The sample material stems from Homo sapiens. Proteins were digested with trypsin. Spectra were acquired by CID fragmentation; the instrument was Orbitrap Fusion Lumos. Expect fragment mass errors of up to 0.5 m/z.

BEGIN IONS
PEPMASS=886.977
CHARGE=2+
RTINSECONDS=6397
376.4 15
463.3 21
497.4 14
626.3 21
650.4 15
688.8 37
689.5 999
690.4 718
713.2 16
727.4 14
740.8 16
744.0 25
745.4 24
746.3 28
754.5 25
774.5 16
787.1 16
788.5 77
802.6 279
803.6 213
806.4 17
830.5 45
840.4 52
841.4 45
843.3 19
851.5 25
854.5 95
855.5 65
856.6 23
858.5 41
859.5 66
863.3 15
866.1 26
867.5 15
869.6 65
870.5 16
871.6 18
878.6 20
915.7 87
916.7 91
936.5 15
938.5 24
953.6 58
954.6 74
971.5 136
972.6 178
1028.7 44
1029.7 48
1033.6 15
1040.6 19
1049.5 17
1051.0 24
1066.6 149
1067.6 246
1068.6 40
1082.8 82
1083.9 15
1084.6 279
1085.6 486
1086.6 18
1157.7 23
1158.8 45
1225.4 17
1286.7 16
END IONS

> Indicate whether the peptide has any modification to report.
Yes, as follows: a TMT 6/10/11-plex tag on K14.

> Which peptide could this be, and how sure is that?
TEDAAQELLLPESK[TMT6plex] (99%)

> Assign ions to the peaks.
376.4 → y_1
463.3 → y_2
689.5 → y_4
802.6 → y_5
915.7 → y_6
1028.7 → y_7
1157.7 → y_8
745.4 → b_7
858.5 → b_8
971.5 → b_9
1084.6 → b_10
840.4 → b_8-H2O
953.6 → b_9-H2O
954.6 → b_9-NH3
1066.6 → b_10-H2O
1067.6 → b_10-NH3
830.5 → a_8
1068.6 → b_10-NH3 M+1

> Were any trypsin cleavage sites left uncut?
It has none.

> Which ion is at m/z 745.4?
The ion at m/z 745.4 is b_7, corresponding to the first 7 residues (TEDAAQE), charge 1+.

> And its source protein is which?
E3 ubiquitin-protein ligase RNF213 (RNF213, Q63HN8), residues 234 to 247.

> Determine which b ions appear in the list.
b7, b8, b9 and b10.